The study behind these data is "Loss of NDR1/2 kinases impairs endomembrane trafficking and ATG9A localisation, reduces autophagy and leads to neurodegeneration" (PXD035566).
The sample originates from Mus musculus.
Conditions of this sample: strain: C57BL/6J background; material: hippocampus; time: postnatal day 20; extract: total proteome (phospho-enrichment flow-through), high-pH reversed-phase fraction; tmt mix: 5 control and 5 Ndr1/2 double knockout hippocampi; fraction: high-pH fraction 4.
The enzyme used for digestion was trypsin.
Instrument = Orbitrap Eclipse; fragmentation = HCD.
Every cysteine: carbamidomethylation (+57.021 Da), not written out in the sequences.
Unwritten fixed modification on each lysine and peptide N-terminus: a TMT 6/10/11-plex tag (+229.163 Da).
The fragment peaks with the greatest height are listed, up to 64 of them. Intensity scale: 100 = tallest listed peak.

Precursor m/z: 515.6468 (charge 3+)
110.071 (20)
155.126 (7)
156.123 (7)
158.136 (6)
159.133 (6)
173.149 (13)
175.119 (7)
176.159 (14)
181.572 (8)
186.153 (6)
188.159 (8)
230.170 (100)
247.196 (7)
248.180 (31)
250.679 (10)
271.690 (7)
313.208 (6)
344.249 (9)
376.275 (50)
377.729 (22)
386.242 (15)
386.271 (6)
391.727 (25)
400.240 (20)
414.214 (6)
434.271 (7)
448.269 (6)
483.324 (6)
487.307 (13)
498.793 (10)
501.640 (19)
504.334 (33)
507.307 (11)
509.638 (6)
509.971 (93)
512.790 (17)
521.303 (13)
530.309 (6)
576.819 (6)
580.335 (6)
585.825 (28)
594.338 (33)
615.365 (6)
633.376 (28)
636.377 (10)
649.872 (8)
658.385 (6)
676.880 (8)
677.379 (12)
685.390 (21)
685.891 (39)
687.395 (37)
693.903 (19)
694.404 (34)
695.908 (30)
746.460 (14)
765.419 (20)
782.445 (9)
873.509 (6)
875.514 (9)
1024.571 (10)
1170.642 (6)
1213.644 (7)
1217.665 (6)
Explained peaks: 376.275 y_1 +K | 504.334 y_2 +Q | 633.376 y_3 +E | 746.460 y_4 +I | 580.335 y_7++ +RQE | 386.271 b_1 +R | 271.690 b_2++ +R | 400.240 b_4++ +QE | 521.303 b_6++ +IE | 487.307 y_2-NH3 | 615.365 y_3-H2O | 782.445 b_4-NH3 | 391.727 b_4-NH3++ | 448.269 b_5-NH3++ | 1024.571 b_6-NH3 | 512.790 b_6-NH3++ | 576.819 b_7-NH3++ | 509.638 p-H2O+++ | 509.971 p-NH3+++ | 230.170 cleaved tag
Candidate: RRQEIEQK (99%)
Chemical formula: C60[13C]8H119N19[15N]2O19; Monoisotopic mass: 1543.9200 Da; Error: -0.9 ppm; Protein match: Pinin (Pnn, O35691); Residues: 168-175; Protein's organism: Mus musculus; Order not fixed by the main ion series: Q3-E4